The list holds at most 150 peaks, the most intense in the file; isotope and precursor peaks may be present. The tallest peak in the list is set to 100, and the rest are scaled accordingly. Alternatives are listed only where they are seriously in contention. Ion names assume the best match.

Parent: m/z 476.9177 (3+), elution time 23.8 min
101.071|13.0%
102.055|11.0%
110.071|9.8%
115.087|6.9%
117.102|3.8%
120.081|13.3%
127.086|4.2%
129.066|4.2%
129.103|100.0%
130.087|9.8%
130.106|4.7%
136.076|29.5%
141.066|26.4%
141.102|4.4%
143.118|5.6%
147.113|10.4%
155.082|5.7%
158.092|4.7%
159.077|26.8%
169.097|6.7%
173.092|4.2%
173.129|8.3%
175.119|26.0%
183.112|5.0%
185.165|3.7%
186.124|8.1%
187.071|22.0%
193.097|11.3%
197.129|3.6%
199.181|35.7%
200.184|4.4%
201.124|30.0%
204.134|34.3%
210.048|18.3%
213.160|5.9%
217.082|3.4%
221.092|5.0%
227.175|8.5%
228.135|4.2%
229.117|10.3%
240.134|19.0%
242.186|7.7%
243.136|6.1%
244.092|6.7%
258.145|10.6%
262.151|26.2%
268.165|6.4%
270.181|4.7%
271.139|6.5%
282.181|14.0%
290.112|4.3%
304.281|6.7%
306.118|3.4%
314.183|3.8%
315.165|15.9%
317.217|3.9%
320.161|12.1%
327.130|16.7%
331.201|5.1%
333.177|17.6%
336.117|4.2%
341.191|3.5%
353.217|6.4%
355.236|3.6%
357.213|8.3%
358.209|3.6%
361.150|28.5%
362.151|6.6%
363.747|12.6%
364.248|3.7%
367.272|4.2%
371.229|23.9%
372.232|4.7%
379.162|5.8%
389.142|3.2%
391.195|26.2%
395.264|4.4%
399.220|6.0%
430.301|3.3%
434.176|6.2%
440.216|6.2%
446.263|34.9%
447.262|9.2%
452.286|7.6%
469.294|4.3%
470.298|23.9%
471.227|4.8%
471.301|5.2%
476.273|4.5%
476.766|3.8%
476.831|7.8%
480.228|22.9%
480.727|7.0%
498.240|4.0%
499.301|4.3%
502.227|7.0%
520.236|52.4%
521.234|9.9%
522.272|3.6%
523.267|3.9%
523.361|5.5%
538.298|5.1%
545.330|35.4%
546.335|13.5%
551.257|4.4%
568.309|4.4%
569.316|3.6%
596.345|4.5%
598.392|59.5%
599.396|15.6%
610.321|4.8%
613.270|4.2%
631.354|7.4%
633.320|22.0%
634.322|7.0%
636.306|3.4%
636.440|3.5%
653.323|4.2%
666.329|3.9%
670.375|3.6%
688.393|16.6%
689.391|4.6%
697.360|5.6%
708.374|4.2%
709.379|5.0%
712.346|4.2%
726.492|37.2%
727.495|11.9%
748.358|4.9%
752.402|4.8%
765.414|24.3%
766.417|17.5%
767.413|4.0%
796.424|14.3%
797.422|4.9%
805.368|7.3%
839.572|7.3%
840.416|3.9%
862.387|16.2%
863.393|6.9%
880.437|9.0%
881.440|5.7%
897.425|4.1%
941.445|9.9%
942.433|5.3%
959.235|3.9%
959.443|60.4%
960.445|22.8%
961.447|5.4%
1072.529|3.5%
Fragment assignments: E immonium = 102.055 | y1-NH3+ = 158.092 | y1+ = 175.119 | a2+ = 201.124 | b2+ = 229.117 | y2+ = 262.151 | internal-IPG = 268.165 | internal-PGGD = 327.130 | internal-EKI-H2O = 353.217 | b3+ = 357.213 | internal-EKI = 371.229 | internal-EKI isotope = 372.232 | y3+ = 391.195 | internal-PGGDL = 440.216 | b4-H2O+ = 452.286 | b4+ = 470.298 | y9-H2O++ = 471.227 | b4+ isotope = 471.301 | y9++ = 480.228 | y9++ isotope = 480.727 | y4-H2O+ = 502.227 | y4+ = 520.236 | y5+ = 633.320 | y5+ isotope = 634.322 | y6+ = 748.358 | b8+ = 796.424 | b8+ isotope = 797.422 | y7+ = 805.368 | y8+ = 862.387 | y8+ isotope = 863.393 | y9-H2O+ = 941.445 | y9+ = 959.443 | y9+ isotope = 960.445 | y9+ 2nd isotope = 961.447 | y10+ = 1072.529
Hits: {"VEKIPGGDLEESR": "99%"}
Molecular formula: C60H101N17O23 | Mass error: +3.9 ppm | Intensity explained: 31% | Bond coverage: 11 of 12 | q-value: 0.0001 | Protein: T-complex protein 1 subunit gamma (TGGT1_205440, A0A125YIY0) | Residues the ladder does not order: V1-E2

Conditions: Species: Toxoplasma gondii GT1. Sample conditions: material: tachyzoites. Proteolytic enzyme: trypsin. Instrument used: Q Exactive.